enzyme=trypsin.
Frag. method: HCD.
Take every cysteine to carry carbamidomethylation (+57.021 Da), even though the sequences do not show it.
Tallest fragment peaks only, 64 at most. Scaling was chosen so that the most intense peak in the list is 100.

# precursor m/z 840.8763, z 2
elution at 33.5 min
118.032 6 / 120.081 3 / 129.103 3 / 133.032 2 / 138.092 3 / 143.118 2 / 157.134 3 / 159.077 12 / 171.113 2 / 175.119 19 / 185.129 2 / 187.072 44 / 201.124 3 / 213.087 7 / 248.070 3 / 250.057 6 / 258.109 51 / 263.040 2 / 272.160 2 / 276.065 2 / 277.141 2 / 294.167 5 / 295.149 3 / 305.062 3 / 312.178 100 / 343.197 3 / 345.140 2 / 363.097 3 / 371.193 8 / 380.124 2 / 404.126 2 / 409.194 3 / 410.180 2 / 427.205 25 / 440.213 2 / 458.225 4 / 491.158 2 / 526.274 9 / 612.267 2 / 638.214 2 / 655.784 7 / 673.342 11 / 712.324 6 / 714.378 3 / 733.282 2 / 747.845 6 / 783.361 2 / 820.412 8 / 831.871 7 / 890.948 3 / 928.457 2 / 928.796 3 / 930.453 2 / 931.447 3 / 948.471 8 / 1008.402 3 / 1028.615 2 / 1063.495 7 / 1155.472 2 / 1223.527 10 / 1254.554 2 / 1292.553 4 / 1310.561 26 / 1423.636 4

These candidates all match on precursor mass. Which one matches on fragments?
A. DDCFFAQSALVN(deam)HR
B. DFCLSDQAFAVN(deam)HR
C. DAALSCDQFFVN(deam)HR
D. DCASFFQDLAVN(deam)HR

C, i.e. DAALSCDQFFVN(deam)HR. Matched ions (b and y): 7 for A, 7 for B, 24 for C and 8 for D.

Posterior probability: 99%
Fragment assignments: y1 (175.119); y2 (312.178); y3 (427.205); y4 (526.274); y5 (673.342); y6 (820.412); y7 (948.471); y8 (1063.495); y9 (1223.527); y9^2 (612.267); y10 (1310.561); y10^2 (655.784); y11 (1423.636); y11^2 (712.324); y12^2 (747.845); y13^2 (783.361); b2 (187.072); b3 (258.109); b4 (371.193); b5 (458.225); b7 (733.282); b9 (1008.402); b10 (1155.472); b11 (1254.554); y2-H2O (294.167); y2-NH3 (295.149); y3-H2O (409.194); y3-NH3 (410.180); y7-NH3 (931.447); y10-H2O (1292.553); b5-H2O (440.213); a2 (159.077); a4 (343.197); prec-H2O^2 (831.871); internal AL-CO (157.134); internal AL (185.129); internal LS (201.124); internal SC (248.070); internal ALS (272.160); internal CD (276.065); internal SCD (363.097); internal CDQ (404.126); internal SCDQ (491.158); immonium F (120.081)